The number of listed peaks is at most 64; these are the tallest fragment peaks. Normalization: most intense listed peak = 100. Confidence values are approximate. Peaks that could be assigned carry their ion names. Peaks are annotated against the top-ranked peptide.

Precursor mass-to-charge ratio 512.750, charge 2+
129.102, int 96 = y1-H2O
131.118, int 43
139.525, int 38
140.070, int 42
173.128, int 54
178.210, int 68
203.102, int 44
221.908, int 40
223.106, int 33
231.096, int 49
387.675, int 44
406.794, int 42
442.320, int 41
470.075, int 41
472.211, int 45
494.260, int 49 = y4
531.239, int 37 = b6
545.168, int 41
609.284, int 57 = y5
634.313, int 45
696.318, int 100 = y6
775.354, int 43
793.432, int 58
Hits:
1. GASLSDFAEK | strong
Modifications: none | Explained intensity: 29% | Cleavages seen: 3 of 9 | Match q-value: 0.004 | From protein: Translation initiation factor IF-2 (infB, I7FJV9) | Observed mass: 1023.485 Da | Order taken from the database: G1-L4, F7-K10

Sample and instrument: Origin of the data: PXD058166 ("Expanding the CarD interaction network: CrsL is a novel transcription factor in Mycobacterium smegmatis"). Biological source: Mycolicibacterium smegmatis. Sample conditions: material: cells; genotype: CarD-FLAG; treatment: anhydrotetracycline induction; dose: 1 ng/mL anhydrotetracycline; time: stationary phase (24 h); medium: Middlebrook 7H9 with 0.2% glycerol and 0.05% Tween 80; extract: anti-FLAG immunoprecipitation eluate. Proteolysis: trypsin. MS2 spectra: HCD, acquired on Orbitrap Fusion Lumos.